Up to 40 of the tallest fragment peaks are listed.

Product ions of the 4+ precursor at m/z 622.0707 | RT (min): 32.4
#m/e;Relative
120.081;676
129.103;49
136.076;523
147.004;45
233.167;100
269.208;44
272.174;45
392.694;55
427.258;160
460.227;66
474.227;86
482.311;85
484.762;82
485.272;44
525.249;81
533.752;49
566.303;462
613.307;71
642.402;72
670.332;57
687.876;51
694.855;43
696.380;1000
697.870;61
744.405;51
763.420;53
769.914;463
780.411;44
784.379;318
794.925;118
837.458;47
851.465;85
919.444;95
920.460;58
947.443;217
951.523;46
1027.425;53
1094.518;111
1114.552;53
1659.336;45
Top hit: MRLPDGNYFFIYDNTRPIPR [99%]
Calculated monoisotopic mass: 2484.2372 Da; Mass error: +6.6 ppm; Intensity explained: 76%; Bonds covered: 10 of 19; Protein: Chemotaxis protein (C3Y92_18245, A0A4P6HP75); Location: 241-260; Measured neutral mass: 2484.254 Da; Order taken from the database: M1-D5, F10-I11, N14-R16, P17-I18, P19-R20
Peak assignments:
120.08 → immonium F
136.08 → immonium Y
272.17 → y2
392.69 → b7^2
427.26 → y7^2
474.23 → b8^2
482.31 → y4
484.76 → y8^2
566.30 → y9^2
613.31 → b5
670.33 → b6
687.88 → y11-NH3^2
696.38 → y11^2
769.91 → y12^2
784.38 → b7
947.44 → b8
1094.52 → b9

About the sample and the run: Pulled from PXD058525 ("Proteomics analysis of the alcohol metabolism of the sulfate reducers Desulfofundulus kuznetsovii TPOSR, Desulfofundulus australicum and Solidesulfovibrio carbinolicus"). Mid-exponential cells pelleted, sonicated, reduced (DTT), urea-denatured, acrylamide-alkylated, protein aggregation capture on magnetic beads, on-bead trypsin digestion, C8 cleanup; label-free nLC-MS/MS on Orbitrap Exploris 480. Sample conditions: material: cells; genotype: wild type; treatment: electron donor: ethanol; dose: 20 mM; medium: sulfate basal medium with cobalt and vitamin B12; time: mid-exponential phase. Cleavage enzyme: trypsin. Spectra from Orbitrap Exploris 480, fragmentation method HCD.